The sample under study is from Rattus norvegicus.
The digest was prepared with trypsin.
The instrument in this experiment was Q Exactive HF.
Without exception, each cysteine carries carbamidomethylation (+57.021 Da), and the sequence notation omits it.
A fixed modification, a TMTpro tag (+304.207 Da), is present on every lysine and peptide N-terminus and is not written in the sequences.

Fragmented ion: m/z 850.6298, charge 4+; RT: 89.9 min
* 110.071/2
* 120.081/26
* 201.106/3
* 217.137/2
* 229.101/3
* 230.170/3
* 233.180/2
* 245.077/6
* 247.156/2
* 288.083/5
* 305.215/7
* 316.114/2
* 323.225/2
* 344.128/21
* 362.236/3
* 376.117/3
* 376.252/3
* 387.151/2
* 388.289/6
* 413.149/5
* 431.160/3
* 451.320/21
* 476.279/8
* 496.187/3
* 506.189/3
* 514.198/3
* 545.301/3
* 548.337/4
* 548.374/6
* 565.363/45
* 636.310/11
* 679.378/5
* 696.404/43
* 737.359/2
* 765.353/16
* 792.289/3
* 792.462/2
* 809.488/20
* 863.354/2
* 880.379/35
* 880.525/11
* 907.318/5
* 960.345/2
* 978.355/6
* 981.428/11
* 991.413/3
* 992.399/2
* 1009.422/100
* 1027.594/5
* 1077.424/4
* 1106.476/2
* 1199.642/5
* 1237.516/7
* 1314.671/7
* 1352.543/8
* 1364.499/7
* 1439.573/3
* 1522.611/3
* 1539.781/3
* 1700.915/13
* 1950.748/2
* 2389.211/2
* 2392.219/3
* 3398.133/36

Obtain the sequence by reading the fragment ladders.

Charge 4+ and m/z 850.6298 put the neutral mass of the precursor at 3398.490 Da.

Here is the y series, read from the C-terminus and starting from water plus a proton (19.018):
y1 451.320: +432.302 = K(+304.21)
y2 565.363: +114.043 = N
y3 696.404: +131.041 = M
y4 809.488: +113.084 = L/I
y5 880.525: +71.037 = A
y6 1027.594: +147.069 = F
y8 1199.642: +172.048 = possibly D + G (order not shown)
y9 1314.671: +115.029 = D
Difference between MH+ and the last y ion: 2084.83 = a gap (residues unknown)

The b series is read from the N-terminus and starts from a proton (1.007):
b1 362.236: +361.229 = G with the terminal +304.21
b2 476.279: +114.043 = N
b3 636.310: +160.031 = C(+57.02)
b4 765.353: +129.043 = E
b5 880.379: +115.026 = D
b6 1009.422: +129.043 = E
b7 1106.476: +97.054 = P
b8 1237.516: +131.040 = M
b9 1352.543: +115.027 = D
b10 1439.573: +87.030 = S

From b 1439.573, y 1314.671 and the neutral mass: 646.26 = a gap (residues unknown)

Putting the steps together: GNCEDEPMDS(646.26 Da)D(172.048 Da)FALMNK. This is not a full sequence. Leu and Ile weigh the same, so both are written L.

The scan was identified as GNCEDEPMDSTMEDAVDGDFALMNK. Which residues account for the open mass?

The gap of 646.26 is TMEDAV, calculated 646.263.
The gap of 172.048 is GD, calculated 172.048.
Total: 3398.491 Da calculated, 3398.490 Da from the precursor.

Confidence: almost certain
Fragment assignments:
imm F	120.081
int(PM-CO)	201.106
int(PM)	229.101
int(ED)	245.077
int(DGD)	288.083
intact tag	305.215
int(EDA)	316.114
int(PMD)	344.128
b1	362.236
int(MED)	376.117
int(VDGD)	387.151
int(PMDS)	431.160
y1	451.320
b2	476.279
y2-NH3	548.337
y2	565.363
b3	636.310
y3-NH3	679.378
y3	696.404
a4	737.359
b4	765.353
y4-NH3	792.462
y4	809.488
b5-NH3	863.354
b5	880.379
y5	880.525
a6	981.428
b6-H2O	991.413
b6-NH3	992.399
b6	1009.422
y6	1027.594
b7	1106.476
y8	1199.642
b8	1237.516
y9	1314.671
b9	1352.543
b10	1439.573
b11-H2O	1522.611